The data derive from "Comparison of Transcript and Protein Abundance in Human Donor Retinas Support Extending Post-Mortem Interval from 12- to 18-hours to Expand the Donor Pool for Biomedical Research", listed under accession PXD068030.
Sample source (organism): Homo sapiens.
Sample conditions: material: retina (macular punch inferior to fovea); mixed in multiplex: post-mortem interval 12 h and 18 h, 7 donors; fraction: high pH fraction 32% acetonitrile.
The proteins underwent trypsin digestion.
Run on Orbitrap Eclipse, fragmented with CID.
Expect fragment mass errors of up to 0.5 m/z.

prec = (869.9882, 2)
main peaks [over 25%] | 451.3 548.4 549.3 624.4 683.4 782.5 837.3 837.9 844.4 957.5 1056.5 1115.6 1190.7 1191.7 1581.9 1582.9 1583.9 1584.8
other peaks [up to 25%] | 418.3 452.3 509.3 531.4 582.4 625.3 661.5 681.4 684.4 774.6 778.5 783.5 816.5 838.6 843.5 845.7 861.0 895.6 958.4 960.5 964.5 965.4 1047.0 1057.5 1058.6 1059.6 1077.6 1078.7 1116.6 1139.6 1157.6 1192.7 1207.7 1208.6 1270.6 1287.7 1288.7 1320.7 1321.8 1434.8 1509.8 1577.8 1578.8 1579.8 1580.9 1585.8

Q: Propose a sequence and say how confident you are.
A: (+304.21)-FGDGYIVTMK(+304.21)
Est. probability: 99%
Other contenders: none in contention

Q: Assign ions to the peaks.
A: [(451.3, "y1"), (452.3, "b1"), (509.3, "b2"), (582.4, "y2"), (624.4, "b3"), (625.3, "b3 iso1"), (681.4, "b4"), (683.4, "y3"), (684.4, "y3 iso1"), (782.5, "y4"), (783.5, "y4 iso1"), (816.5, "a5"), (844.4, "b5"), (861.0, "precursor-H2O++"), (895.6, "y5"), (957.5, "b6"), (958.4, "b6 iso1"), (1056.5, "b7"), (1057.5, "b7 iso1"), (1115.6, "y7"), (1116.6, "y7 iso1"), (1139.6, "b8-H2O"), (1157.6, "b8"), (1270.6, "b9-H2O or y9-NH3"), (1287.7, "y9")]

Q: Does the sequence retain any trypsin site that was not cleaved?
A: Zero.